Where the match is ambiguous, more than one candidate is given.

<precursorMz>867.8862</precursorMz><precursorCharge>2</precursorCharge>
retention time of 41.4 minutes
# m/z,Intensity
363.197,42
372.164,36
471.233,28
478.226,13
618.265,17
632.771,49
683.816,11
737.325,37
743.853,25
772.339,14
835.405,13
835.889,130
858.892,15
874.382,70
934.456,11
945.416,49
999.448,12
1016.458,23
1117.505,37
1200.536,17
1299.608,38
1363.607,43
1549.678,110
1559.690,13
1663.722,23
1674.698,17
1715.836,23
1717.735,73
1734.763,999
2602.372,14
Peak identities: 363.197 y3, 372.164 b3, 471.233 b4, 478.226 y4, 618.265 b5, 632.771 y11(2+), 737.325 y6, 772.339 b7-H2O, 835.889 precursor-CH4SO(2+), 858.892 precursor-H2O(2+), 874.382 y7, 945.416 y8, 1016.458 y9, 1117.505 y10, 1200.536 y11-CH4SO, 1299.608 y12-CH4SO, 1363.607 y12, 1549.678 y13, 1663.722 y14, 1734.763 precursor
Candidate sequences:
  ANWVM[Oxidation]TAAHC[Carbamidomethyl]VDTSR (confident)
Molecular formula: C71H111N23O24S2 | Monoisotopic mass: 1733.7614 Da | Precursor error: -2.0 ppm | Explained intensity: 89% | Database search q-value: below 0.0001 | Neutral mass: 1733.758 Da | Order not shown by the fragments: C10-V11, T13-R15

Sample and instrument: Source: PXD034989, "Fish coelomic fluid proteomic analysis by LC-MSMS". Digest: trypsin. Instrument: timsTOF Pro.